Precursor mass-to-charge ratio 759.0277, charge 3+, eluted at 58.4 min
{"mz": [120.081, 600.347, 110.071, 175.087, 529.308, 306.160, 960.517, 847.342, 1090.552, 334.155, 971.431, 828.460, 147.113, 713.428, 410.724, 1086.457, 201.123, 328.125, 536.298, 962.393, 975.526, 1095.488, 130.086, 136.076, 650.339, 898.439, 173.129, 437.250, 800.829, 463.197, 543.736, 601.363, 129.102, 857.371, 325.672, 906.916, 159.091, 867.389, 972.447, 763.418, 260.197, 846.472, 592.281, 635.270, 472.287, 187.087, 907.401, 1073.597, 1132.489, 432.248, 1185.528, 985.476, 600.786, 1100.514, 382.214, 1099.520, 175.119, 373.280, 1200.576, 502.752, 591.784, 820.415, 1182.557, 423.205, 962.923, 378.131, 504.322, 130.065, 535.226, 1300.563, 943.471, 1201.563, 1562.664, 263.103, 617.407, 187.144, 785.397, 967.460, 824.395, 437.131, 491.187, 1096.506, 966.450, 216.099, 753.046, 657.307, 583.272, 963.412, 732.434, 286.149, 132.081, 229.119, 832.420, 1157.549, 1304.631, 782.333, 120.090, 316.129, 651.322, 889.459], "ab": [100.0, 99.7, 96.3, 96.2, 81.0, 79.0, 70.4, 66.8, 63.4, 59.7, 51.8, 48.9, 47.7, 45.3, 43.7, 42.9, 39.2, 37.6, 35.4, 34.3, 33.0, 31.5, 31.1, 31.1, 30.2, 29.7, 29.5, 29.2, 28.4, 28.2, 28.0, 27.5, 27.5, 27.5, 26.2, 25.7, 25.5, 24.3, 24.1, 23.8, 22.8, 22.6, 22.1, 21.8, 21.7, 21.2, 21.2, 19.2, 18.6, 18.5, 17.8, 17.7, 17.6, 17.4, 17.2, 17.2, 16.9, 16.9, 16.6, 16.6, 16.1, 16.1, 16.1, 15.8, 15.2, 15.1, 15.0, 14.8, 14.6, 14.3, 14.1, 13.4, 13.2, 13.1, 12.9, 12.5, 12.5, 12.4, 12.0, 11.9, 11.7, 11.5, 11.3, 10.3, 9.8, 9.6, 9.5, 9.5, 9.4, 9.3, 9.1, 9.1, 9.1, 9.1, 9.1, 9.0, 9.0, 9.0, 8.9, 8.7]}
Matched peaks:
175.119: y1 +R
472.287: y4 +PSI
529.308: y5 +G
600.347: y6 +A
713.428: y7 +I
828.460: y8 +D
975.526: y9 +F
1090.552: y10 +D
1304.631: y12 +DV
286.149: b2 +RE
423.205: b3 +H
536.298: b4 +I
650.339: b5 +N
325.672: b5²⁺
763.418: b6 +L
382.214: b6²⁺
410.724: b7²⁺ +G
971.431: b8 +C(triox)
1086.457: b9 +D
543.736: b9²⁺
1185.528: b10 +V
1300.563: b11 +D
1562.664: b13 +FD
535.226: b9-NH3²⁺
378.131: int. DFD
437.131: int. LGC(triox)D
110.071: immonium H
120.081: immonium F
Proposed peptide: REHINLGC(triox)DVDFDIAGPSIR, 90%
Modifications: trioxidation on C8; Chemical formula: C95H151N29O34S; Error: -3.8 ppm; Cleavages seen: 16 of 19; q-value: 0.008; Organism: Mus musculus; Order taken from the database: R1-E2, P17-I19

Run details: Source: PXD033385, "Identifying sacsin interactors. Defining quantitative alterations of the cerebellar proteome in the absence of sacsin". The study's record names Homo sapiens and Mus musculus. Enzymatic digestion was performed using trypsin. The experiment used HCD for fragmentation.